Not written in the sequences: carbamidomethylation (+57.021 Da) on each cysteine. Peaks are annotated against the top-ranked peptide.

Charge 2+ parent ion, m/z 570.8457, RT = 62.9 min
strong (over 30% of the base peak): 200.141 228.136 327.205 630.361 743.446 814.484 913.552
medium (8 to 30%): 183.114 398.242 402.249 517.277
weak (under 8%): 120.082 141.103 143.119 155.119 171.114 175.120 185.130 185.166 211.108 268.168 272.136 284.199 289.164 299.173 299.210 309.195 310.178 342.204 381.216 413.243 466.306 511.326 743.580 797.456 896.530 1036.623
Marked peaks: y1 +R (175.120) | y2 +N (289.164) | y3 +I (402.249) | y4 +D (517.277) | y5 +L (630.361) | y6 +I (743.446) | y7 +A (814.484) | y8 +V (913.552) | b2 +NL (228.136) | b3 +V (327.205) | b4 +A (398.242) | b5 +I (511.326) | y2-NH3 (272.136) | y7-NH3 (797.456) | y8-NH3 (896.530) | b2-NH3 (211.108) | b3-H2O (309.195) | b3-NH3 (310.178) | b4-NH3 (381.216) | a2 (200.141) | a3 (299.210) | int(VA-CO) (143.119) | int(VA) (171.114) | int(AI) (185.130) | int(LVA) (284.199) | int(ILD) (342.204) | int(AILD) (413.243)
Best candidate: NLVAILDINR - confident, 99%
PTMs: none | Chemical formula: C50H89N15O15 | Bond coverage: 8 of 9 | Protein match: Transketolase (TKT, P29401) | Location: 177-186 | Species: Homo sapiens | Neutral mass: 1139.677 Da

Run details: Derived from Homo sapiens. Fragmentation mode: HCD.